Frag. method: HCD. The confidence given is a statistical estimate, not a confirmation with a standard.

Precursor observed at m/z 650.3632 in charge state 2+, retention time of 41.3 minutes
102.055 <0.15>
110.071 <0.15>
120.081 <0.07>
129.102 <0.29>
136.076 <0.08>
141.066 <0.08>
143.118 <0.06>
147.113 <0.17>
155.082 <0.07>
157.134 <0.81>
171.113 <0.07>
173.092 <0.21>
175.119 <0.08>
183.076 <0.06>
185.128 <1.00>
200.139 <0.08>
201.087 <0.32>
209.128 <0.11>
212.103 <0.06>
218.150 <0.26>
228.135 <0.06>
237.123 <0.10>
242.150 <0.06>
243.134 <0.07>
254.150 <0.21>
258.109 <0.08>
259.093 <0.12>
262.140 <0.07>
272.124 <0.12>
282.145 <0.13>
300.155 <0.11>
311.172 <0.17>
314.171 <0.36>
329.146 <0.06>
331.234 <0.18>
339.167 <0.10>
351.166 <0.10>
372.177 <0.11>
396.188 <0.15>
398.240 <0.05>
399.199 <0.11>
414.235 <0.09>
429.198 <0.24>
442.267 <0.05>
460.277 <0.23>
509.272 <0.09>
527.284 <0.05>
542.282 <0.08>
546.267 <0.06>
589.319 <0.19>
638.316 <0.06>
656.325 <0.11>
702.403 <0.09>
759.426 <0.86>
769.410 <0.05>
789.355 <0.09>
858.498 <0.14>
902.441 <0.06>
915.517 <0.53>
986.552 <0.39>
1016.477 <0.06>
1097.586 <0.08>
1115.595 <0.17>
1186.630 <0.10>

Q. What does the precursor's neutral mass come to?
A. Multiplying (m/z − 1.00728) by 2 gives a neutral mass of 1298.712 Da.

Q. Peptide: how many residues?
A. It contains 13 residues.

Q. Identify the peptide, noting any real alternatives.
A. LAEAGVGLEEIAK (confidence 0.99)

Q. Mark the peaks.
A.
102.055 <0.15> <Imm-E>
110.071 <0.15> <n/a>
120.081 <0.07> <n/a>
129.102 <0.29> <y1-H2O>
136.076 <0.08> <n/a>
141.066 <0.08> <n/a>
143.118 <0.06> <GL-CO internal>
147.113 <0.17> <y1>
155.082 <0.07> <n/a>
157.134 <0.81> <a2>
171.113 <0.07> <GL internal>
173.092 <0.21> <AE-CO internal>
175.119 <0.08> <n/a>
183.076 <0.06> <AE-H2O internal>
185.128 <1.00> <b2>
200.139 <0.08> <y2-H2O>
201.087 <0.32> <AE internal>
209.128 <0.11> <n/a>
212.103 <0.06> <n/a>
218.150 <0.26> <y2>
228.135 <0.06> <AGV internal>
237.123 <0.10> <n/a>
242.150 <0.06> <n/a>
243.134 <0.07> <LE internal>
254.150 <0.21> <n/a>
258.109 <0.08> <EAG internal>
259.093 <0.12> <EE internal>
262.140 <0.07> <n/a>
272.124 <0.12> <AEA internal>
282.145 <0.13> <GLE-H2O internal>
300.155 <0.11> <GLE internal>
311.172 <0.17> <n/a>
314.171 <0.36> <b3>
329.146 <0.06> <AEAG internal>
331.234 <0.18> <y3>
339.167 <0.10> <n/a>
351.166 <0.10> <n/a>
372.177 <0.11> <LEE internal>
396.188 <0.15> <n/a>
398.240 <0.05> <n/a>
399.199 <0.11> <n/a>
414.235 <0.09> <n/a>
429.198 <0.24> <GLEE internal>
442.267 <0.05> <y4-H2O>
460.277 <0.23> <y4>
509.272 <0.09> <n/a>
527.284 <0.05> <n/a>
542.282 <0.08> <n/a>
546.267 <0.06> <n/a>
589.319 <0.19> <y5>
638.316 <0.06> <n/a>
656.325 <0.11> <n/a>
702.403 <0.09> <y6>
759.426 <0.86> <y7>
769.410 <0.05> <n/a>
789.355 <0.09> <n/a>
858.498 <0.14> <y8>
902.441 <0.06> <n/a>
915.517 <0.53> <y9>
986.552 <0.39> <y10>
1016.477 <0.06> <n/a>
1097.586 <0.08> <y11-H2O>
1115.595 <0.17> <y11>
1186.630 <0.10> <y12>

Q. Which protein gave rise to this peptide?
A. Triokinase/FMN cyclase (TKFC, Q3LXA3), residues 167 to 179.

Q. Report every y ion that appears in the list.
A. y1, y2, y3, y4, y5, y6, y7, y8, y9, y10, y11 and y12.